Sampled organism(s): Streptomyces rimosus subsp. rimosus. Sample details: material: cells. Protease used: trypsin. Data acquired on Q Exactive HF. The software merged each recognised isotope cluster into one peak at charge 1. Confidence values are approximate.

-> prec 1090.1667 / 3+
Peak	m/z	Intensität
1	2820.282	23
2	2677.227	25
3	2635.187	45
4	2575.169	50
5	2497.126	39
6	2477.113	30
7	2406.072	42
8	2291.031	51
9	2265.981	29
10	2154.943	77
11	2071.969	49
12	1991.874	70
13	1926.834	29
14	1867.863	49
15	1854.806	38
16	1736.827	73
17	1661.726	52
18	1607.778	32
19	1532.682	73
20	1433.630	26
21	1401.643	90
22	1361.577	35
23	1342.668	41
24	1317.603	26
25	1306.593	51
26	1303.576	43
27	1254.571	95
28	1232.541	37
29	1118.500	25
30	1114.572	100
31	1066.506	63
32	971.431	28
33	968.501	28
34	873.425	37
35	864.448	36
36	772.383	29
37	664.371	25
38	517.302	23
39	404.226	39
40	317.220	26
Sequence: LAYTWHTLQPMHQEMFGMSDAEFAEAVK [very high, 99%]
Mods: none | Formula: C147H214N36O43S3 | Intensity explained: 64% | Backbone bonds with an ion: 16 of 27 | Protein: DNA-binding transcriptional repressor ArsR (SRIMR7_07340, A0ABY3YX26) | Protein's organism: Streptomyces rimosus | Observed mass: 3267.478 Da | Residues the ladder does not order: L1-T4, L8-Q9, P10-M11, H12-Q13, S19-D20, A21-E22, A24-E25, A26-K28
Ions assigned: y3 (317.220); y5 (517.302); y6 (664.371); b6 (772.383); y8 (864.448); b7 (873.425); b8-H2O (968.501); y10 (1066.506); b9 (1114.572); y12 (1254.571); y23^2 (1317.603); b11 (1342.668); y13 (1401.643); y14 (1532.682); b13 (1607.778); y15 (1661.726); b14 (1736.827); b15 (1867.863); y17 (1926.834); b17 (2071.969); y19 (2154.943); y20-NH3 (2265.981); y22 (2497.126); y24 (2820.282)